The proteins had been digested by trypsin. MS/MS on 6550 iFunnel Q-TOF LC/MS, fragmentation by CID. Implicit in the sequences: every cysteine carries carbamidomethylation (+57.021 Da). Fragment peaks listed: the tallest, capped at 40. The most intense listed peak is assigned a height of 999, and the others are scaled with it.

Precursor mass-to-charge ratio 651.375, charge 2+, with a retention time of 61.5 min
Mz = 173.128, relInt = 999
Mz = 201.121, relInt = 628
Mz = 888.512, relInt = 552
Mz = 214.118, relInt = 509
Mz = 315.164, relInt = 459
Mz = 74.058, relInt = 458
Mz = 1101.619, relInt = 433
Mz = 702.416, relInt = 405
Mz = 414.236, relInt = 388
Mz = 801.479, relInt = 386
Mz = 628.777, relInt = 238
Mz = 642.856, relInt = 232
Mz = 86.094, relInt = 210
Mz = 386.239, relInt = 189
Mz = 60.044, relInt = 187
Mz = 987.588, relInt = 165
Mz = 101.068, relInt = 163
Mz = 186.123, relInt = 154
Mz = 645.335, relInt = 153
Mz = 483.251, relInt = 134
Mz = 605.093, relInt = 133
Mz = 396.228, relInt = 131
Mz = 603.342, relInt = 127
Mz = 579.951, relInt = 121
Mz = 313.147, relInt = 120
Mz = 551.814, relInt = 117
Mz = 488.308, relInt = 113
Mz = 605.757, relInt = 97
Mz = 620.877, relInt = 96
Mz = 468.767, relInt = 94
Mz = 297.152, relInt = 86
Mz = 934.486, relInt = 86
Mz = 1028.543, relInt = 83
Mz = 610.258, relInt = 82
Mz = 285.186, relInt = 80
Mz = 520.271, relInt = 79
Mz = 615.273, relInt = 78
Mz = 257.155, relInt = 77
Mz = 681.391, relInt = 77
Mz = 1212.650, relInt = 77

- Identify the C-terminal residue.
  Arginine, symbol R.

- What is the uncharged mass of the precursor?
  The neutral mass is 1300.735 Da, from (m/z − 1.00728) × 2.

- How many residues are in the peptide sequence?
  Its length is 12 residues.

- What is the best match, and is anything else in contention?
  {"TVNVSVVDLTVR": "confident, 99%"}

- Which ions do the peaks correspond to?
  60.044 immonium S
86.094 immonium L/I
173.128 a2+
186.123 int(VN-CO)
201.121 b2+
214.118 int(VN)
257.155 y2-NH3+
297.152 b3-H2O+
315.164 b3+
386.239 a4+
396.228 b4-H2O+
414.236 b4+
483.251 b5-H2O+
488.308 y4+
603.342 y5+
642.856 p-NH3++
681.391 b7-H2O+
702.416 y6+
801.479 y7+
888.512 y8+
987.588 y9+
1028.543 b10+
1101.619 y10+